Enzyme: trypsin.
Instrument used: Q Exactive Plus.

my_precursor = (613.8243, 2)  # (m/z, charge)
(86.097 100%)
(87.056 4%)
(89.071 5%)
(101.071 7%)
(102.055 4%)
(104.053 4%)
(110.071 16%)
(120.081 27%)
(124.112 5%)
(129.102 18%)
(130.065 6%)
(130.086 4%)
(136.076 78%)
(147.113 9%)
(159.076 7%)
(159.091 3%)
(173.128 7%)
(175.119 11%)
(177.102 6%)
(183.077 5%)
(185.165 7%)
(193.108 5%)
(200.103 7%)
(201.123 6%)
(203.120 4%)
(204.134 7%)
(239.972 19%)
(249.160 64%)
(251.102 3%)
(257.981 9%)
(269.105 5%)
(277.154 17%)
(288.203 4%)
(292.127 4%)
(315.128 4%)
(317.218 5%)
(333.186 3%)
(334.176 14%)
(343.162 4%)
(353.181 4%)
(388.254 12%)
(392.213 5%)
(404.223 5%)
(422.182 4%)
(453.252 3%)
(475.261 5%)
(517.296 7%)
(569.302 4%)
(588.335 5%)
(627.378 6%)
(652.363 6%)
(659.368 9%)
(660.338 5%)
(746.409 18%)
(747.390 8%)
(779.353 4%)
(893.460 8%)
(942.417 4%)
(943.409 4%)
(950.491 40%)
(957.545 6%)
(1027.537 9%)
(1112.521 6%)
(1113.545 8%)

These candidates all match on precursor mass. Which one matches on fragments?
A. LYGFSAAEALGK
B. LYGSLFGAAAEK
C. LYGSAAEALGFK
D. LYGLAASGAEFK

A, i.e. LYGFSAAEALGK. For the b and y ions, the match counts are 13 for A, 6 for B, 6 for C and 6 for D.

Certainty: 99%
Assigned peaks:
* 86.097 = Imm-L/I
* 136.076 = Imm-Y
* 249.160 = a2
* 950.491 = y10
* 120.081 = Imm-F
* 746.409 = y8
* 129.102 = y1-H2O
* 277.154 = b2
* 334.176 = b3
* 388.254 = y4
* 659.368 = y7
* 147.113 = y1
* 1113.545 = y11
* 893.460 = y9
* 517.296 = y5
* 204.134 = y2
* 159.076 = SA internal
* 317.218 = y3
* 588.335 = y6
* 102.055 = Imm-E
* 130.086 = y1-NH3
* 343.162 = AAEA internal
* 292.127 = GFS internal
Likely co-fragmented peptide: AQDFLFISGTK, 2+, precursor 613.82. Ions: b2 200.103, b3 315.128, y4 392.213, y6 652.363, y9 1027.537